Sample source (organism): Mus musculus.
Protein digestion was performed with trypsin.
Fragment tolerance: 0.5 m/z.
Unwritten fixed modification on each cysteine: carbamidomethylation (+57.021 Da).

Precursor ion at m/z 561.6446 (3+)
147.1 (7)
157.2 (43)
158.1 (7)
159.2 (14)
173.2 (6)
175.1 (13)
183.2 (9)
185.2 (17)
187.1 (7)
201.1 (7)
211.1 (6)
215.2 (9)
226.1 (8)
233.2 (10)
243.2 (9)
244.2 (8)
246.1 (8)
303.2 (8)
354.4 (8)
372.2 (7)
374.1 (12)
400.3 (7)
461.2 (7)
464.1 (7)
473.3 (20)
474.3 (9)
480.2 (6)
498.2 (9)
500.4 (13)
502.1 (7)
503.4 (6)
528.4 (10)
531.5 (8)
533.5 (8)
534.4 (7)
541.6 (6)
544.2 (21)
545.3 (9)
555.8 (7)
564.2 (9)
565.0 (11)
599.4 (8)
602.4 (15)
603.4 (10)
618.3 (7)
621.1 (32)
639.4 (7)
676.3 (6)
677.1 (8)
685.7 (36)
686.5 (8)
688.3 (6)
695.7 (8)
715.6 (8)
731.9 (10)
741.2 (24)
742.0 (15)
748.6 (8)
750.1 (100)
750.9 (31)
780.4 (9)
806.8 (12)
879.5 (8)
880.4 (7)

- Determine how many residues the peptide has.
  15 amino acid residues.

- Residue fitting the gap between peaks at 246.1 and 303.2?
  A gap of 57.1 fits glycine (G), residue mass 57.0.

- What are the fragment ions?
  y1 +R at 175.1 | y2 +A at 246.1 | y3 +G at 303.2 | y5 +GL at 473.3 | y6 +E at 602.4 | y7 +I at 715.6 | y10(2+) +QRQ at 564.2 | y11(2+) +L at 621.1 | y12(2+) +E at 685.7 | y13(2+) +E at 750.1 | y14(2+) +L at 806.8 | b2 +AL at 185.2 | b9(2+) at 541.6 | a2 or y1-H2O at 157.2 | y9(2+) or y13(3+) at 500.4

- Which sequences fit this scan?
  {"ALEELQRQIEGLGAR": "99%"}

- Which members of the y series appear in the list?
  y1, y2, y3, y5, y6, y7, y10, y11, y12, y13 and y14.